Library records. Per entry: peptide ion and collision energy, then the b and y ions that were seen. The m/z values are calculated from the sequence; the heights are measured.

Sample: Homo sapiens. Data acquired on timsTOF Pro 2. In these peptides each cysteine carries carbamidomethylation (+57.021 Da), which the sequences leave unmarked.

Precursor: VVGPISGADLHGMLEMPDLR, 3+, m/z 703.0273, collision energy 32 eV
1004.503 / 594 y19^2
954.969 / 698 y18^2
926.458 / 354 y17^2
877.932 / 823 y16^2
873.450 / 740 y7
821.390 / 1000 y15^2
777.874 / 625 y14^2
760.366 / 656 y6
656.331 / 677 y11^2
553.334 / 646 b6
500.283 / 385 y4

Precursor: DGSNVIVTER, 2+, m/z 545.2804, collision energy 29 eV
917.505 / 248 y8
830.473 / 335 y7
716.430 / 369 y6
617.362 / 1000 y5
586.283 / 262 b6
504.278 / 530 y4
473.199 / 651 b5
405.209 / 362 y3
374.131 / 597 b4

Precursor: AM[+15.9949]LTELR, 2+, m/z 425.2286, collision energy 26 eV
631.377 / 710 y5
518.293 / 1000 y4
417.246 / 583 y3
332.164 / 269 b3
288.203 / 347 y2

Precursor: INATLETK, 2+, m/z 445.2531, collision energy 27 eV
776.415 / 1000 y7
662.372 / 606 y6
591.335 / 452 y5
513.303 / 77 b5
490.287 / 377 y4
400.219 / 162 b4
377.203 / 152 y3
299.171 / 262 b3
248.160 / 143 y2
228.134 / 185 b2

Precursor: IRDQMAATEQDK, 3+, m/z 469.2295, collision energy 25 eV
893.403 / 208 y8
887.440 / 458 b8
786.393 / 450 b7
762.363 / 1000 y7
715.356 / 767 b6
691.326 / 825 y6
644.318 / 592 b5
620.289 / 575 y5
519.241 / 808 y4
513.278 / 717 b4
390.198 / 650 y3
385.219 / 383 b3

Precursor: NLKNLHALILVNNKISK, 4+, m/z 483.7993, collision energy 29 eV
1212.767 / 158 y11
1028.646 / 414 y9
1017.620 / 368 b9
915.562 / 165 y8
904.536 / 489 b8
802.478 / 677 y7
791.452 / 165 b7
731.959 / 602 y13^2
703.410 / 692 y6
589.367 / 353 y5
583.356 / 1000 b5
571.369 / 549 y10^2
565.856 / 384 b10^2
509.314 / 812 b9^2
470.272 / 459 b4
458.285 / 466 y8^2
452.772 / 549 b8^2
396.230 / 579 b7^2
360.711 / 714 b6^2
356.229 / 391 b3
347.229 / 384 y3

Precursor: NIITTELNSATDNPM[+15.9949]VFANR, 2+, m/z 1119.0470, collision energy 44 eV
1387.670 / 385 b13
1338.611 / 323 y12
1180.542 / 877 y10
1079.494 / 200 y9
1057.552 / 584 b10
964.467 / 908 y8
899.483 / 815 b8
850.424 / 1000 y7
785.440 / 677 b7
672.356 / 539 b6
606.336 / 600 y5
507.267 / 723 y4
442.266 / 815 b4
360.199 / 708 y3
341.218 / 923 b3

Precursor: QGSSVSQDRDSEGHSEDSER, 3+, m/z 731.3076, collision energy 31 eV
1032.428 / 338 y19^2
916.375 / 317 y8
901.365 / 62 b17^2
867.352 / 379 y15^2
859.354 / 179 y7
735.814 / 552 b14^2
722.295 / 317 y6
566.729 / 1000 y10^2
458.691 / 600 y8^2

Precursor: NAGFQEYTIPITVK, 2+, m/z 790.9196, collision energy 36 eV
1395.752 / 273 y12
1191.662 / 220 y10
1063.603 / 720 y9
1024.473 / 538 b9
934.561 / 901 y8
911.389 / 508 b8
810.342 / 545 b7
771.497 / 447 y7
670.450 / 485 y6
647.278 / 348 b6
557.366 / 1000 y5
518.236 / 167 b5
390.177 / 591 b4
347.229 / 576 y3

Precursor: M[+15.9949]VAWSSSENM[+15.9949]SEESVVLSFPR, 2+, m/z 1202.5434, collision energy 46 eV
1162.610 / 519 y10
718.425 / 519 y6
619.356 / 284 y5
591.260 / 346 b5
506.272 / 506 y4
504.228 / 1000 b4
419.240 / 346 y3